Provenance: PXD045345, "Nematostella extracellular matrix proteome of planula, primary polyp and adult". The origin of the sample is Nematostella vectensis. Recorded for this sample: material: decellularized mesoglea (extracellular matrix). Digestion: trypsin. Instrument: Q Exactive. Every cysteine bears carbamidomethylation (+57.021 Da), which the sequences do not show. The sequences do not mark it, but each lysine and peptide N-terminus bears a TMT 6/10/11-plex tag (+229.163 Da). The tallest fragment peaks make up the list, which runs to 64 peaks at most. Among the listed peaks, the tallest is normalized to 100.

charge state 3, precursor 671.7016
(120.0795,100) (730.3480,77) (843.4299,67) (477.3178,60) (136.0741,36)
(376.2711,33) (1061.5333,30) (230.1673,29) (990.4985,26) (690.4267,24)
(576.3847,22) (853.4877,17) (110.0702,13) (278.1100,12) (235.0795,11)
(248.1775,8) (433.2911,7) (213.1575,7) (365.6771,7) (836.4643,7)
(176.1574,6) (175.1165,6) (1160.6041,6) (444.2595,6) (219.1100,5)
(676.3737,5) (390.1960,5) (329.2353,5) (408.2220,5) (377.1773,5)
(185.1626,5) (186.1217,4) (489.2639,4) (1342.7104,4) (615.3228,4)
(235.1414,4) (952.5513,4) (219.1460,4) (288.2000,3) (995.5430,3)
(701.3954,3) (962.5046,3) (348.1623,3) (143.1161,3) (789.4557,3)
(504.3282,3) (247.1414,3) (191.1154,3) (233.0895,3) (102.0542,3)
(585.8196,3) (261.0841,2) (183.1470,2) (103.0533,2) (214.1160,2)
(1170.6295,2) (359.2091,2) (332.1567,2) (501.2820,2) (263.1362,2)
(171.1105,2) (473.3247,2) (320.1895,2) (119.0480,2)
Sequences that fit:
1) VDGNDIFAVYNVTK (high)
Molecular formula: C86[13C]8H147N19[15N]2O27
Matched intensity: 80%
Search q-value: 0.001
From protein: 2-oxoisovalerate dehydrogenase subunit alpha (NEMVEDRAFT_v1g183894, A7RZV6)
Taxon: Nematostella vectensis
Peak annotations: 120.0795 [F immonium], 136.0741 [Y immonium], 143.1161 [int. AV-CO], 171.1105 [int. AV], 186.1217 [int. NV-CO], 191.1154 [int. FA-CO], 214.1160 [int. NV], 219.1100 [int. FA], 230.1673 [tag ion], 235.1414 [int. VY-CO], 263.1362 [int. VY], 278.1100 [int. YN], 329.2353 [b1], 376.2711 [y1], 377.1773 [int. VYN], 444.2595 [b2], 477.3178 [y2], 501.2820 [b3], 576.3847 [y3], 615.3228 [b4], 690.4267 [y4], 730.3480 [b5], 836.4643 [y5-NH3], 843.4299 [b6], 853.4877 [y5], 952.5513 [y6], 962.5046 [a7], 990.4985 [b7], 1061.5333 [b8], 1160.6041 [b9]